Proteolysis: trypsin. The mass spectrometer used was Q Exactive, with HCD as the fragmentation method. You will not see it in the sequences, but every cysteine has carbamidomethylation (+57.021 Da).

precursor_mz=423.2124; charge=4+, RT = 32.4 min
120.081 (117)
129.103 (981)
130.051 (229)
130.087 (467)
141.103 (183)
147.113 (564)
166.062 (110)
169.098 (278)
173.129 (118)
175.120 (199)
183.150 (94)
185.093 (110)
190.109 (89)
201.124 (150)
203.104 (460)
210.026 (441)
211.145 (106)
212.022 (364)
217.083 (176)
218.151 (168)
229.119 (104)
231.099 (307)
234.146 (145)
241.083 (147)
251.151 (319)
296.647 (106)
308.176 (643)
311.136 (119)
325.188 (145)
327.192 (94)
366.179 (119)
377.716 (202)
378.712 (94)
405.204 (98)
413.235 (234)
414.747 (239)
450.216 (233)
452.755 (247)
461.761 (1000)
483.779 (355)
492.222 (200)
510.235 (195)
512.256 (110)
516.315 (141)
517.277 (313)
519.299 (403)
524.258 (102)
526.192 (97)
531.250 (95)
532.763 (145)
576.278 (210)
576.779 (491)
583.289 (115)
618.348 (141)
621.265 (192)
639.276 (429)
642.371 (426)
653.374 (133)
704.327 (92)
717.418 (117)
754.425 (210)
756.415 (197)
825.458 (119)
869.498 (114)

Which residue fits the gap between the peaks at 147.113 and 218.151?
Between the peaks lies a gap of 71.038, matching alanine (A), for which the residue mass is 71.037.

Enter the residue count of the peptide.
The peptide has 16 residues.

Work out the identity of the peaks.
129.103 = y1-H2O; 130.087 = y1-NH3; 141.103 = PA-CO internal; 147.113 = y1; 169.098 = PA internal; 201.124 = y2-NH3; 217.083 = SE internal; 218.151 = y2; 251.151 = b2; 308.176 = y9 3+; 311.136 = b6-H2O 2+; 327.192 = y6 2+; 366.179 = b3; 377.716 = y7 2+; 413.235 = y8 2+; 452.755 = y9-H2O 2+; 461.761 = y9 2+; 492.222 = b5-H2O; 510.235 = b5; 516.315 = y5; 517.277 = y10-H2O 2+; 621.265 = b6-H2O; 639.276 = b6; 653.374 = y6; 754.425 = y7; 825.458 = y8

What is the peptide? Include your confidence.
1. IHDGSEEPATHNALAK: near certain

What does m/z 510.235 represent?
Identity of m/z 510.235: b5 - the first 5 residues (IHDGS), charge 1+.

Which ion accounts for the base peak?
Ion y9 2+ is the peak at m/z 461.761: the last 9 residues (PATHNALAK), charge 2+.